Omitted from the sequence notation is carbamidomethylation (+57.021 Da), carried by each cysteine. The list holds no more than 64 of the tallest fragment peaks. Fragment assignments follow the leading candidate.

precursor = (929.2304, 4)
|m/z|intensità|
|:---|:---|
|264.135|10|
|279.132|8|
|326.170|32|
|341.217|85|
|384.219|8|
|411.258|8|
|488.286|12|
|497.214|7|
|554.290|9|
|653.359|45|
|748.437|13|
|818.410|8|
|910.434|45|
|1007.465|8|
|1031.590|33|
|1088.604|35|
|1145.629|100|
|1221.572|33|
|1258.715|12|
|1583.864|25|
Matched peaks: y3 = 341.217; y4 = 488.286; y6 = 748.437; y9 = 1031.590; y10 = 1088.604; y11 = 1145.629; y12 = 1258.715; y15 = 1583.864; b4 = 411.258; b6 = 653.359; b8 = 910.434; PDL internal = 326.170; PPCAA internal = 497.214; PITQN internal = 554.290
Match: VPITQNPCPPLKECPPCAAPDLLGGPSVFIFPPK (90%)
Chemical formula: C170H265N41O46S3
Matched intensity: 86%
Bond coverage: 11 of 33
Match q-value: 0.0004
Residues whose order the peaks leave open: V1-T4, Q5-N6, P7-C8, P9-A19, P20-L22, P26-V28, F29-I30, P32-K34

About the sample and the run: The protease here was trypsin. Analysis was carried out on Q Exactive Plus.